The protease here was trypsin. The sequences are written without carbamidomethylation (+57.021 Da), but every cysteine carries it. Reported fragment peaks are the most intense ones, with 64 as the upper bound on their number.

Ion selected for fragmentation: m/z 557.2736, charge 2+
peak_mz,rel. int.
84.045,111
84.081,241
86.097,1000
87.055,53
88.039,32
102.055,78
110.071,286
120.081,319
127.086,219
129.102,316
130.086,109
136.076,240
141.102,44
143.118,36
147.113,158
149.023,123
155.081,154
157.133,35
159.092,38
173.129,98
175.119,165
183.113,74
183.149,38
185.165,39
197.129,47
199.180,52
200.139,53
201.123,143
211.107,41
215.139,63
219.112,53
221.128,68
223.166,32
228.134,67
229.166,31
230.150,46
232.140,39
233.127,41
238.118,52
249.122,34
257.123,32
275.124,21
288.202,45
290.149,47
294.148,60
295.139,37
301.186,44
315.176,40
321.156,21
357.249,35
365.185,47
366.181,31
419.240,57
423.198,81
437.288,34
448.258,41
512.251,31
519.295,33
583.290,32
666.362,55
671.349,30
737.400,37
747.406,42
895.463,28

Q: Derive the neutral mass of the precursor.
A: Taking the proton mass 1.00728 off the m/z and then multiplying by 2 gives 1112.533 Da.

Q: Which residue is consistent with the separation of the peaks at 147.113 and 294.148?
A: A gap of 147.035 fits methionine (M) with oxidation, residue mass 147.035.

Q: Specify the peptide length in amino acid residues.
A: The peptide is 11 residues long.

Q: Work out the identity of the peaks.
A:
m/z 84.081: immonium K-17
m/z 120.081: immonium F
m/z 127.086: a2
m/z 129.102: y1-18
m/z 130.086: y1-17
m/z 147.113: y1
m/z 155.081: b2
m/z 230.150: y2-64
m/z 290.149: int. AFA
m/z 294.148: y2
m/z 295.139: b4-18
m/z 301.186: y3-64
m/z 365.185: y3
m/z 366.181: b5-18
m/z 448.258: y4-64
m/z 512.251: y4
m/z 519.295: y5-64
m/z 583.290: y5
m/z 666.362: y6-64
m/z 737.400: y7-64
m/z 895.463: y9-64

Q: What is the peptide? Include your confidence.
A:
  GPGTAFAFAM[+15.9949]K (99%)

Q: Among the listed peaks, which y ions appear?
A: y1, y2, y3, y4 and y5.

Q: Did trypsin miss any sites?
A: The peptide contains none.

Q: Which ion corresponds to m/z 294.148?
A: That peak, m/z 294.148, is y2: the last 2 residues (MK), charge 1+.

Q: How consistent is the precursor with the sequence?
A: m/z calculated: 557.2735. Resulting error: +0.2 ppm.